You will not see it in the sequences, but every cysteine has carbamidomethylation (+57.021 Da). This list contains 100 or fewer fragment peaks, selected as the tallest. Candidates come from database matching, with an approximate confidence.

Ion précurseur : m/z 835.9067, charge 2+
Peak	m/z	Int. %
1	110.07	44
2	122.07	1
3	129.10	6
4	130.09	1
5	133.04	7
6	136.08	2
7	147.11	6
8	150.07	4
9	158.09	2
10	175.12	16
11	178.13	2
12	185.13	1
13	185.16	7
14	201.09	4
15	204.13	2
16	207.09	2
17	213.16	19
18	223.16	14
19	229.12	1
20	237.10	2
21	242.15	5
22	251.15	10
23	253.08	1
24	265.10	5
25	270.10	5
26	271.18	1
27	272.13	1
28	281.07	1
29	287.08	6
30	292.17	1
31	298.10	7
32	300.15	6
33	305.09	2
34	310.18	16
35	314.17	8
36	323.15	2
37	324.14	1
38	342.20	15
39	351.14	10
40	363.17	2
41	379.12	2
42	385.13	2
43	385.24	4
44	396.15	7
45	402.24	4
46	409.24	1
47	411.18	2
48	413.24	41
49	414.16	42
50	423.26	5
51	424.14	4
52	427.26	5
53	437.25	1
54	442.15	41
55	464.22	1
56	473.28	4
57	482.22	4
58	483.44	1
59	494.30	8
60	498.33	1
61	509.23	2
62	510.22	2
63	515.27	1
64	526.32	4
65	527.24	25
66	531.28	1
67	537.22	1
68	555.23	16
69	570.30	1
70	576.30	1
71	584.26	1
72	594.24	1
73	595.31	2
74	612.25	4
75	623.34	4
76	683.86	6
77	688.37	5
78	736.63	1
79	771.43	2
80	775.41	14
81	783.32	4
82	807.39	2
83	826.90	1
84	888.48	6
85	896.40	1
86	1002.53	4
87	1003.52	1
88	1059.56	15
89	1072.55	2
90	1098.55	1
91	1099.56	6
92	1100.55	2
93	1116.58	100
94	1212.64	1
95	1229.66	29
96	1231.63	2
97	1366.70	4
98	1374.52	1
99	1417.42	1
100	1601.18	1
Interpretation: GSCHIGGNLSTNAGGLR
Confidence: 99%
PTMs: only the fixed ones | Formula: C66H111N25O24S | Calculated mass: 1669.7955 Da | Error: +2.0 ppm | Backbone bonds with an ion: 12 of 16 | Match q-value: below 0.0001 | Source protein: D-lactate dehydrogenase (cytochrome) (NCU06441, Q7RYX6) | Residues: 219-235 | Organism: Neurospora crassa | Residues whose order the peaks leave open: S2-C3, T11-N12, G14-L16
What each peak is:
* 110.07 = immonium H
* 133.04 = immonium C(cam)
* 158.09 = y1-NH3
* 175.12 = y1
* 223.16 = int. HI-CO
* 251.15 = int. HI
* 270.10 = int. CH-CO
* 271.18 = y2-NH3
* 287.08 = b3-H2O
* 298.10 = int. CH
* 305.09 = b3
* 385.13 = int. SCH
* 402.24 = y4
* 411.18 = int. CHI
* 414.16 = a4
* 424.14 = b4-H2O
* 442.15 = b4
* 473.28 = y5
* 527.24 = a5
* 537.22 = b5-H2O
* 555.23 = b5
* 570.30 = y6-NH3
* 584.26 = a6
* 594.24 = b6-H2O
* 612.25 = b6
* 683.86 = y14++
* 688.37 = y7
* 775.41 = y8
* 783.32 = b8
* 807.39 = y16++
* 826.90 = precursor-H2O++
* 888.48 = y9
* 896.40 = b9
* 1002.53 = y10
* 1059.56 = y11
* 1098.55 = y12-H2O
* 1099.56 = y12-NH3
* 1116.58 = y12
* 1212.64 = y13-NH3
* 1229.66 = y13
* 1366.70 = y14

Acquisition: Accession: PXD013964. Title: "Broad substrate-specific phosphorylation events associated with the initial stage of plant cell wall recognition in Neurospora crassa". Sample organism: Neurospora crassa. The sample: strain: FGSC 2489; genotype: wild type; medium: Vogel's salts, pre-grown on 2% sucrose; treatment: cellobiose; dose: 0.5%; time: 2 minute. Enzyme used for proteolysis: trypsin. The instrument was Q Exactive.